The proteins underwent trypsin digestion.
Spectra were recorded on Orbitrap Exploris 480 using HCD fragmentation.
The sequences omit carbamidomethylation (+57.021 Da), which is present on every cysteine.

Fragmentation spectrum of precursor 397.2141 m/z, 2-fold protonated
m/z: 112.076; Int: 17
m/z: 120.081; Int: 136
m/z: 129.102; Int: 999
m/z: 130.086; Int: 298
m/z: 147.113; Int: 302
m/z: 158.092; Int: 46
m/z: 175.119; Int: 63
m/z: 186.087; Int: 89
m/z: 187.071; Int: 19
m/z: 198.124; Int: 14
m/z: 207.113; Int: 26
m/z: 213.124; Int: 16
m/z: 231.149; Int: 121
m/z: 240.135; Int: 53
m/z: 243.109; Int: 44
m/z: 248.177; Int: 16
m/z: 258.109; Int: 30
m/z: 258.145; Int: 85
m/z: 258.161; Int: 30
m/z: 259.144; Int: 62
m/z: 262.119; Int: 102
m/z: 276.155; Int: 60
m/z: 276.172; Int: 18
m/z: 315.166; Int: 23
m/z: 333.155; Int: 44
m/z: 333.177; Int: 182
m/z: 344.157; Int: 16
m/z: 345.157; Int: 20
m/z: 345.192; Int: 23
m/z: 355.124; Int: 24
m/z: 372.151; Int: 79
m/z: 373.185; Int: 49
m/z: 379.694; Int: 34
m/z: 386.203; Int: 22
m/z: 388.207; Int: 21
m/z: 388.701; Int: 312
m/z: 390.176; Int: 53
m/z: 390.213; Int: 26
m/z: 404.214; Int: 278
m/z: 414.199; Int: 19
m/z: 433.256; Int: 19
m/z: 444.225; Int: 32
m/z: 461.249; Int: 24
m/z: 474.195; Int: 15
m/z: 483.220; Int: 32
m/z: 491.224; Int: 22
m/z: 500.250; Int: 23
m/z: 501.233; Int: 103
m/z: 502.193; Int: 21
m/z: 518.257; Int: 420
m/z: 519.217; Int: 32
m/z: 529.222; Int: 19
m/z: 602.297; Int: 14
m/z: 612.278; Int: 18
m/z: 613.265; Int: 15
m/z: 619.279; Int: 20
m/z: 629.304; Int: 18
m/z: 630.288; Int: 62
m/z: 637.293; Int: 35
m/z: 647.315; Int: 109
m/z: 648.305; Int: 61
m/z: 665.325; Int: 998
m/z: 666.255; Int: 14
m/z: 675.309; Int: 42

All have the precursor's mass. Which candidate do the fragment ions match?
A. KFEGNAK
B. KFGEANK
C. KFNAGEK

KFNAGEK, option C. Matches among the b and y ions: 5 for A, 5 for B and 10 for C.

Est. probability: 99%
Ions assigned: 129.102 -> y(1)-H2O | 665.325 -> y(6) | 518.257 -> y(5) | 388.701 -> parent-NH3^2+ | 147.113 -> y(1) | 130.086 -> y(1)-NH3 | 404.214 -> y(4) | 333.177 -> y(3) | 120.081 -> immonium F | 647.315 -> b(6) | 501.233 -> y(5)-NH3 | 262.119 -> internal FN | 186.087 -> internal NA | 258.145 -> y(2)-H2O | 372.151 -> internal NAGE | 630.288 -> b(6)-NH3 | 259.144 -> b(2)-NH3 | 648.305 -> y(6)-NH3 | 276.155 -> y(2) | 390.176 -> internal FNAG | 373.185 -> b(3)-NH3 | 158.092 -> internal NA-CO | 333.155 -> internal FNA | 243.109 -> internal NAG | 444.225 -> b(4)-NH3 | 258.161 -> b(2)-H2O | 258.109 -> internal AGE | 390.213 -> b(3) | 461.249 -> b(4) | 500.250 -> y(5)-H2O | 315.166 -> y(3)-H2O | 386.203 -> y(4)-H2O | 388.207 -> parent-H2O^2+ | 187.071 -> internal GE | 433.256 -> a(4) | 629.304 -> b(6)-H2O | 276.172 -> b(2) | 248.177 -> a(2)